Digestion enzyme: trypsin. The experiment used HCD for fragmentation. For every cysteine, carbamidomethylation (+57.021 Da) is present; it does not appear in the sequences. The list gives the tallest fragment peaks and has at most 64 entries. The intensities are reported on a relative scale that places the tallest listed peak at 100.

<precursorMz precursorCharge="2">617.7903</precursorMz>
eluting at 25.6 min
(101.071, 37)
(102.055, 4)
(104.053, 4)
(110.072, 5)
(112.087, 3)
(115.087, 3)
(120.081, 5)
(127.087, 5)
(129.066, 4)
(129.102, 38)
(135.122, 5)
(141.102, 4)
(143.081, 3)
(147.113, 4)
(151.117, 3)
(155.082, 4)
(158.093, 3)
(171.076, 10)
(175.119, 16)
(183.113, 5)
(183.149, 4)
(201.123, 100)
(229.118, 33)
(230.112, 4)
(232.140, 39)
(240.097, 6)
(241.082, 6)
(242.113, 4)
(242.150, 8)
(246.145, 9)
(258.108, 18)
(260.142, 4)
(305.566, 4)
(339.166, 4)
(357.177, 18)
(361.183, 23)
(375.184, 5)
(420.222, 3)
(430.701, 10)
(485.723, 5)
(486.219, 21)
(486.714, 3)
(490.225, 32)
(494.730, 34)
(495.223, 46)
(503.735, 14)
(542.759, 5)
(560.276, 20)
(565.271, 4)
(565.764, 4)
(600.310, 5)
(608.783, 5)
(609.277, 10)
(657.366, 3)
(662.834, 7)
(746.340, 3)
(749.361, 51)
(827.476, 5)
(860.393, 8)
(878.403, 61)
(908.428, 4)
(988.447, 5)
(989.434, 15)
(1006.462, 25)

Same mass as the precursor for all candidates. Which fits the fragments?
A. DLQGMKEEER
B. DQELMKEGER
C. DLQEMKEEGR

C, peptide DLQEMKEEGR. Matched ions (b and y): 7 for A, 7 for B and 13 for C.

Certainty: secure, 99%
Identified fragments: 201.123 is a2, 878.403 is y7, 749.361 is y6, 495.223 is y8-NH3++, 232.140 is y2, 101.071 is imm. Q, 494.730 is y8-H2O++, 229.118 is b2, 490.225 is y4, 1006.462 is y8, 361.183 is y3, 486.219 is b4, 560.276 is y9++, 258.108 is int(QE), 357.177 is b3, 175.119 is y1, 989.434 is y8-NH3, 503.735 is y8++, 609.277 is precursor-NH3++, 430.701 is y7-H2O++, 242.150 is int(LQ), 860.393 is y7-H2O, 240.097 is int(QE-H2O), 600.310 is y5-H2O, 608.783 is precursor-H2O++, 988.447 is y8-H2O, 375.184 is y6++, 339.166 is b3-H2O, 102.055 is imm. E, 260.142 is int(MK), 230.112 is int(QE-CO), 104.053 is imm. M, 158.093 is y1-NH3, 112.087 is imm. R-NH3